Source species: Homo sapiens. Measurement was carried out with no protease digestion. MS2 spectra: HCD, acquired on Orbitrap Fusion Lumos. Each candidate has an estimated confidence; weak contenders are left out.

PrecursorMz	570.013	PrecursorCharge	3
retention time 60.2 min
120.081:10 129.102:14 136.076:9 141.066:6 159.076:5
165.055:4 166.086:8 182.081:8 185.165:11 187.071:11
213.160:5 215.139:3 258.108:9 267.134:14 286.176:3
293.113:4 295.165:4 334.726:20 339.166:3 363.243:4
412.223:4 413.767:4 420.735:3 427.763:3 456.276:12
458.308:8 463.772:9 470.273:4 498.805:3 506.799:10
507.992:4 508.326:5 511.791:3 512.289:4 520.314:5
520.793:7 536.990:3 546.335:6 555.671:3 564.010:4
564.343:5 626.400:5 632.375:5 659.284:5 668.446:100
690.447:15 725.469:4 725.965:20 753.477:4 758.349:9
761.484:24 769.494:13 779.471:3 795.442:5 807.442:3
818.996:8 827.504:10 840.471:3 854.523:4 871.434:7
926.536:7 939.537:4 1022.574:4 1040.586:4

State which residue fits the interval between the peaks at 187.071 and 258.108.
It works out to 71.037, which fits alanine (A) (residue mass 71.037).

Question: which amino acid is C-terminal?
That is valine (V).

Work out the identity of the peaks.
159.076 -> a(2), 187.071 -> b(2), 213.160 -> y(2)-H2O, 258.108 -> b(3), 334.726 -> y(6)++, 412.223 -> b(8)-NH3++, 420.735 -> b(8)++, 458.308 -> y(4), 470.273 -> b(9)++, 507.992 -> y(14)+++, 508.326 -> y(14)+++ isotope, 511.791 -> b(10)-H2O++, 520.793 -> b(10)++, 546.335 -> y(15)+++, 564.010 -> precursor-H2O+++, 564.343 -> precursor-NH3+++, 626.400 -> y(11)++, 668.446 -> y(6), 690.447 -> y(12)++, 725.965 -> y(13)++, 761.484 -> y(14)++, 769.494 -> y(7), 818.996 -> y(15)++, 840.471 -> b(8), 939.537 -> b(9), 1022.574 -> b(10)-H2O, 1040.586 -> b(10)

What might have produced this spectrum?
* ADAAKRLNVTPLARIV	99%